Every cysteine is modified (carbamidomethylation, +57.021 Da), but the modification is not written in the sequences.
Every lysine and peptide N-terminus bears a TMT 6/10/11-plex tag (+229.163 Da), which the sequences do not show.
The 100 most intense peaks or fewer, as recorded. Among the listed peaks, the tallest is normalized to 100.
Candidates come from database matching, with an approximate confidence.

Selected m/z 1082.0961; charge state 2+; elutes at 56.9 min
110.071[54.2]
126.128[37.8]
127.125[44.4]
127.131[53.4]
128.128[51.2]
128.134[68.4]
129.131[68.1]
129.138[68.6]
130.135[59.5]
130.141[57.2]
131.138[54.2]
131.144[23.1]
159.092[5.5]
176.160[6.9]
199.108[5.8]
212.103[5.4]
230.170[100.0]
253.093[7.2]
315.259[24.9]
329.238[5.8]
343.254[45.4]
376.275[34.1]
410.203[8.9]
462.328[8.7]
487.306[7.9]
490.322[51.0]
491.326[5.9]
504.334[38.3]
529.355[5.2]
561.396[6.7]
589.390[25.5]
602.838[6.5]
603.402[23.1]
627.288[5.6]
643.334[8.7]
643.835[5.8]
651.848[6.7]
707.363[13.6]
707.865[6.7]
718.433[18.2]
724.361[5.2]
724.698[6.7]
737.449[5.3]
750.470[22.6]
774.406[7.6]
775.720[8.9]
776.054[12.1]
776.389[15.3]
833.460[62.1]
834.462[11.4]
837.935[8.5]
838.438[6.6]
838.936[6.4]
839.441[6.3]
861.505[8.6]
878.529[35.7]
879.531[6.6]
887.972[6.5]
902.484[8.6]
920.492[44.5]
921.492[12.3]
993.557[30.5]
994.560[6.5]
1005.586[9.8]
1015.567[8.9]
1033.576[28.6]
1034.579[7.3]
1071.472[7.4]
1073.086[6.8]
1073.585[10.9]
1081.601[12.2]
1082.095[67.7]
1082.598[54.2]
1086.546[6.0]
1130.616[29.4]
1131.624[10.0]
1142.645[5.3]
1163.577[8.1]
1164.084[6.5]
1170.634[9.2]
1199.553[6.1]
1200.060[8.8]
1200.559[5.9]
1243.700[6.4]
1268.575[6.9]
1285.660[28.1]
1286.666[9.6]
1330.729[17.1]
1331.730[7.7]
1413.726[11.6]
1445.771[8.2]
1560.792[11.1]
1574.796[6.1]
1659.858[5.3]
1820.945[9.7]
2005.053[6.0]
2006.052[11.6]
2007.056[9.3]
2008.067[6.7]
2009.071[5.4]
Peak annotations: intact tag (230.170), tag reporter (129.138), tag reporter (128.134), tag reporter (129.131), precursor 2+ (1082.095), b5 (833.460), tag reporter (130.135), tag reporter (130.141), imm. H (110.071), tag reporter (131.138), precursor 2+ isotope (1082.598), tag reporter (127.131), tag reporter (128.128), b2 (490.322), b1 (343.254), b6 (920.492), tag reporter (127.125), y2 (504.334), tag reporter (126.128), y5 (878.529), y1 (376.275), y6 (993.557), y7 (1130.616), b7 (1033.576), b9 (1285.660), b3 (589.390), a1 (315.259), tag reporter (131.144), y3 (603.402), y4 (750.470), b4 (718.433), y9 (1330.729), b10 2+ (707.363), b6 isotope (921.492), b10 (1413.726), b5 isotope (834.462), b11 (1560.792), precursor-NH3 2+ (1073.585), y7 isotope (1131.624), a7 (1005.586), y13 (1820.945), b9 isotope (1286.666), b8 (1170.634), b7-H2O (1015.567), b9 2+ (643.334), a2 (462.328), y5-NH3 (861.505), b6-H2O (902.484), y2-NH3 (487.306), y9 isotope (1331.730), b7 isotope (1034.579), internal-HD (253.093), precursor-H2O 2+ (1073.086), b10 2+ isotope (707.865), a3 (561.396), y5 isotope (879.531), y6 isotope (994.560), y8 (1243.700), y11 (1574.796), b2 isotope (491.326), b9 2+ isotope (643.835), a8 (1142.645), b12 (1659.858)
Candidate: LFVEDSIHDQFVQK
Certainty: 0.99
Modifications: only the fixed ones; Chemical formula: C94[13C]8H157N21[15N]2O28; Monoisotopic mass: 2162.1777 Da; Precursor error: -0.0 ppm; Intensity explained: 86%; Backbone bonds with an ion: 13 of 13; Taxon: Mus musculus; Measured neutral mass: 2162.178 Da; Stretches of unproven order: none

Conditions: Species of origin: Mus musculus. Sample details: strain: C57BL/6N; sex: male and female mixed in TMT set. The proteins had been digested by trypsin. The spectra come from Orbitrap Exploris 240, and fragmentation was by HCD.